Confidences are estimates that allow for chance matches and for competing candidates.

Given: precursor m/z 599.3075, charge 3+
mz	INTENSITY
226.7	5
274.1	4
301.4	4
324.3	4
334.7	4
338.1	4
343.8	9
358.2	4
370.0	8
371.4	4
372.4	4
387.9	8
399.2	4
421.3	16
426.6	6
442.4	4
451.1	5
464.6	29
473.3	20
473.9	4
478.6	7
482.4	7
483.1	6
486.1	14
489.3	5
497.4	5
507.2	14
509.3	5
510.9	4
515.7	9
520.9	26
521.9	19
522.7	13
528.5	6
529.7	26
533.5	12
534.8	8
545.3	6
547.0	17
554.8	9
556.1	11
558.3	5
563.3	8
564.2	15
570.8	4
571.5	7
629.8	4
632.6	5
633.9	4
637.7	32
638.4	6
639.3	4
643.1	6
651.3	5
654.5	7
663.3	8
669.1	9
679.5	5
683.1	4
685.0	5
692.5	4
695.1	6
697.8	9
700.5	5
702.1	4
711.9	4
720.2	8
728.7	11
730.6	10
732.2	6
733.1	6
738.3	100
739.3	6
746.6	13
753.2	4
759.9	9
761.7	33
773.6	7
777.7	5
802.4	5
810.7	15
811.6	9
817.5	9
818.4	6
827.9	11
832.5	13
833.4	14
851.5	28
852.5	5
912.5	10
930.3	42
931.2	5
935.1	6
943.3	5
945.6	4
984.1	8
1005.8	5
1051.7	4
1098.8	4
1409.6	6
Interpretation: KC[Carbamidomethyl]SSLQQLISETM[Oxidation]VR
Confidence: 0.99
Formula: C73H130N22O26S2
Monoisotopic mass: 1794.8968 Da
Intensity explained: 38%
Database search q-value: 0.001
Protein: Ryanodine receptor 2 (Ryr2, E9Q401)
Protein positions: 2053-2067
Fragment matches:
274.1 → y2
421.3 → y3
651.3 → y5
738.3 → y6
851.5 → y7
547.0 → y9++
832.5 → b7
945.6 → b8
473.3 → b8++
529.7 → b9++
637.7 → b11++
761.7 → b13++
358.2 → b3-H2O
464.6 → b8-H2O++
520.9 → b9-H2O++
739.3 → y6 isotope
852.5 → y7 isotope

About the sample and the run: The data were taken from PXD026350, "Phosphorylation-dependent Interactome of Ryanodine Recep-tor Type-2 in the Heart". Material from Mus musculus was analysed. The study maps proteins that bind the cardiac ryanodine receptor RyR2 in mouse ventricles and asks how phosphorylation at serine 2814 changes these interactions. Wild-type ventricular lysates were pulled down with anti-RyR2 antibody, IgG isotype control or beads only. Parallel anti-RyR2 pull-downs were done from wild-type, S2814A (non-phosphorylatable) and S2814D (phosphomimetic) knock-in mice. Recorded for this sample: material: heart ventricle lysate. Peptides were generated by digestion with trypsin. Instrument used: LTQ Orbitrap Discovery. Fragmentation used: CID. Fragment tolerance: 0.5 m/z.